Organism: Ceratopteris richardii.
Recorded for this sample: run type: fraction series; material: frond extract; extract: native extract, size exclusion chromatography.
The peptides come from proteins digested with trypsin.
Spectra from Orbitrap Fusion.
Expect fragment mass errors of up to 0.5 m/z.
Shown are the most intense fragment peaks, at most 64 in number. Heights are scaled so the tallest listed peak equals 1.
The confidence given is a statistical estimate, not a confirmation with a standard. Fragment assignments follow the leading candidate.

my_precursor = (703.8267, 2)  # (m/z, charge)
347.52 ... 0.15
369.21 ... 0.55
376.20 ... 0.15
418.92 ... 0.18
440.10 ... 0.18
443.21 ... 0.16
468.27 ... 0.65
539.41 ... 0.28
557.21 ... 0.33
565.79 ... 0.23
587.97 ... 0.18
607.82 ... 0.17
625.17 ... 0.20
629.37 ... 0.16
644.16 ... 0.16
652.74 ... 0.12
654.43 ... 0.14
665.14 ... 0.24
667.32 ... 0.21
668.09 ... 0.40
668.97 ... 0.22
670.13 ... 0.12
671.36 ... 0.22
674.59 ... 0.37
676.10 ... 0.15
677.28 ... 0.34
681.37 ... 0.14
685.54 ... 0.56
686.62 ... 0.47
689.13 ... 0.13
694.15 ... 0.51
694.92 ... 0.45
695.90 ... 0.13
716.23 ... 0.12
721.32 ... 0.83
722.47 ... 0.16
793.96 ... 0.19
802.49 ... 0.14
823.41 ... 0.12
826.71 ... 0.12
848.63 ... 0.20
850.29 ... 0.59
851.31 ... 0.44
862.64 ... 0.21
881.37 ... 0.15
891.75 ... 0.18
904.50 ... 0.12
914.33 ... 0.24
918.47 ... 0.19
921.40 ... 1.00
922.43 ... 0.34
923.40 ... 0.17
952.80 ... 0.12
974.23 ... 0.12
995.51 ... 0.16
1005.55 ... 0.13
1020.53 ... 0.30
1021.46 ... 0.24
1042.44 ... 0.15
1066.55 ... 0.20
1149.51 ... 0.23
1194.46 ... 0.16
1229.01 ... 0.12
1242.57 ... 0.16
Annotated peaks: {"721.32": "y6", "850.29": "y7 +E", "921.40": "y8 +A", "1020.53": "y9 +V", "557.21": "b5", "468.27": "b4-H2O", "914.33": "b8-NH3", "1042.44": "b9-H2O", "1242.57": "b11-H2O", "722.47": "y6 isotope", "922.43": "y8 isotope", "1021.46": "y9 isotope"}
Candidate sequences: {"EEQVAENMESLK": "90%"}
Monoisotopic mass: 1405.6395 Da | Bond coverage: 4 of 11 | Protein match: NADP-dependent oxidoreductase domain-containing protein (KP509_39G025400, A0A8T2PZL6) | Position in protein: 298-309 | Protein's organism: Ceratopteris richardii | Observed mass: 1405.639 Da | Order not fixed by the main ion series: E1-Q3, N7-K12